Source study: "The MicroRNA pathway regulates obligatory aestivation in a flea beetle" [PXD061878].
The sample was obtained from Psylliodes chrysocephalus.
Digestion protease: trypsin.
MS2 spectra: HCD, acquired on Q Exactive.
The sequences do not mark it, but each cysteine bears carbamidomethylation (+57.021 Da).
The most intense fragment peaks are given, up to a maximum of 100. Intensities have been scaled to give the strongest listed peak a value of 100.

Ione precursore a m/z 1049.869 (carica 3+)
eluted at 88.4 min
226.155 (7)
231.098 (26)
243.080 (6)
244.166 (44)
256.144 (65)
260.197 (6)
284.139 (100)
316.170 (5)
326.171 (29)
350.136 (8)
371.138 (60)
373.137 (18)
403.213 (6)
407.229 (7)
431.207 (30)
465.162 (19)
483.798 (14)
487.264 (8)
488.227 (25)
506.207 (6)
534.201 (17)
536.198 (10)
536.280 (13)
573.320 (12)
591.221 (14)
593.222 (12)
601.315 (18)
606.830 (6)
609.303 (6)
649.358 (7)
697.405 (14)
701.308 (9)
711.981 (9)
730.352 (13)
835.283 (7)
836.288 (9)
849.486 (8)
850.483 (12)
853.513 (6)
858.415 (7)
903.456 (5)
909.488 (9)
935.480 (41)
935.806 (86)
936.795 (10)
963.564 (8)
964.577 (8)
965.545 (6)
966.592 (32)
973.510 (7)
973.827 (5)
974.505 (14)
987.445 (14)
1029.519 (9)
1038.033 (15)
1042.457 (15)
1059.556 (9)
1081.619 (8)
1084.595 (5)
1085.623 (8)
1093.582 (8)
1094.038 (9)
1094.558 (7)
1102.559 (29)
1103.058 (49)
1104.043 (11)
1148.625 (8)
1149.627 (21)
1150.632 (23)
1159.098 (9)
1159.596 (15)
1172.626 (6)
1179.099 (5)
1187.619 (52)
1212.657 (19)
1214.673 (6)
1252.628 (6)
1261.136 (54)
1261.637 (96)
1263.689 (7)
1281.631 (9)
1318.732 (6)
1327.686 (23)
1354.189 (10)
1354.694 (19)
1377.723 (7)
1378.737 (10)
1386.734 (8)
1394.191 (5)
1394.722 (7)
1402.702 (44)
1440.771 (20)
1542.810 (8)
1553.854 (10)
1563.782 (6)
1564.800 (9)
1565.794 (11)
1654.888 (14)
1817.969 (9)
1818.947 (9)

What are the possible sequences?
ETIPWFGIEQEYTLLDMDLRPLGWPK - 99%

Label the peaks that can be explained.
y21^2+i (1261.637), y23^3+i (935.806), y21^2 (1261.136), y20^2 (1187.619), y18^2+i (1103.058), y23^2 (1402.702), y2 (244.166), y23^3 (935.480), y8 (966.592), internal PWF (431.207), y18^2 (1102.559), b3-H2O (326.171), b2 (231.098), internal PWFG (488.227), y11 (1327.686), y12 (1440.771), y10 (1212.657), y22^2+i (1354.694), internal PWFGI (601.315), y17^2 (1038.033), y19^2+i (1159.596), y8^2 (483.798), y14 (1654.888), y6 (697.405), y13 (1553.854), y22^2 (1354.189), y19^2 (1159.098), y15^2 (909.488), y17-NH3^2 (1029.519), y18-NH3^2 (1094.038), y15 (1817.969), y9 (1081.619), y4 (487.264), y2-H2O (226.155), y7 (853.513), y10^2 (606.830), y21-NH3^2 (1252.628), b5-H2O (609.303), y20-NH3^2 (1179.099), y23-NH3^2 (1394.191)